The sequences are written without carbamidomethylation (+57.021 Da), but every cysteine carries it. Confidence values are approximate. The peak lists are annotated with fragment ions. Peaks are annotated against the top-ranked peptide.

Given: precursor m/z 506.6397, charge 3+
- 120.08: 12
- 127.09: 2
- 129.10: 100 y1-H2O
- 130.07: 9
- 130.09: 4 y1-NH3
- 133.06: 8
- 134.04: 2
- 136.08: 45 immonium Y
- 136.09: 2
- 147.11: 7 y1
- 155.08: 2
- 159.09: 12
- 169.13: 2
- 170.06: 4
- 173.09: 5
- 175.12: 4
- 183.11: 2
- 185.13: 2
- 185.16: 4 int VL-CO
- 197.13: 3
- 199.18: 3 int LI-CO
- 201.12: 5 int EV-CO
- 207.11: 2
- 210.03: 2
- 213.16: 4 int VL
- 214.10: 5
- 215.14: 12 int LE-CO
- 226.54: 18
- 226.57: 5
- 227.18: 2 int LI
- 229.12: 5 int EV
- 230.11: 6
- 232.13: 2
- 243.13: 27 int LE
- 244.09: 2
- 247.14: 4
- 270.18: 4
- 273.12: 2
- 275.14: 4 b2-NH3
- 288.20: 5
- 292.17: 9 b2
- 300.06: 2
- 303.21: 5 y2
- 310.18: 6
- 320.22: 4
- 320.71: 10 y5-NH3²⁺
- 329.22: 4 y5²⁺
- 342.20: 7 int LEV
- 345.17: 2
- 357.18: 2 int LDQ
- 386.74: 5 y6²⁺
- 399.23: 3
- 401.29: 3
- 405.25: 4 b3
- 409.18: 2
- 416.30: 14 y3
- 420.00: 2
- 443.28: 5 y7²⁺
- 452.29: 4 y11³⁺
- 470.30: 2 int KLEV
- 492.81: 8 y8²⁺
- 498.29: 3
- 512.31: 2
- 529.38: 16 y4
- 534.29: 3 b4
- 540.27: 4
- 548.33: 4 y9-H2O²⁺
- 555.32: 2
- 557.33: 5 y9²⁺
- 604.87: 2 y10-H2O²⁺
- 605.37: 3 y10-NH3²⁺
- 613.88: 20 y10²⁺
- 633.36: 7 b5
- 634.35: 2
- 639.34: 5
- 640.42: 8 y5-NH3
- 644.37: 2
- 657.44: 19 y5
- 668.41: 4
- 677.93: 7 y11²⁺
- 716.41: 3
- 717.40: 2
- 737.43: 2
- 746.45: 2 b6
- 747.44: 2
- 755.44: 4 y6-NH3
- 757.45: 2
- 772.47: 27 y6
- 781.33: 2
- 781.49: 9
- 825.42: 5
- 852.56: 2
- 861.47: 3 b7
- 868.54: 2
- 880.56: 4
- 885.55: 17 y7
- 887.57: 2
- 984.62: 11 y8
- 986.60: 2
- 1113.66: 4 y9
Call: YKLEVLDQLIRK
Estimated confidence: 0.99
Other possibilities: n/a
Elemental formula: C70H120N18O19
Calculated monoisotopic mass: 1516.8977 Da
Mass error: -0.3 ppm
Explained intensity: 68%
Backbone bonds with an ion: 11 of 11
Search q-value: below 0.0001
Protein match: PpiC domain-containing protein (Ferpe_0049, H9U9L8)
Residues: 73-84
Order not fixed by the main ion series: none

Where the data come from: Derived from Fervidobacterium pennivorans DSM 9078. Recorded for this sample: strain: DSM 9078; genome: CP003260. Peptides were produced with trypsin as the protease. The experiment used Orbitrap Exploris 480 as its mass spectrometer.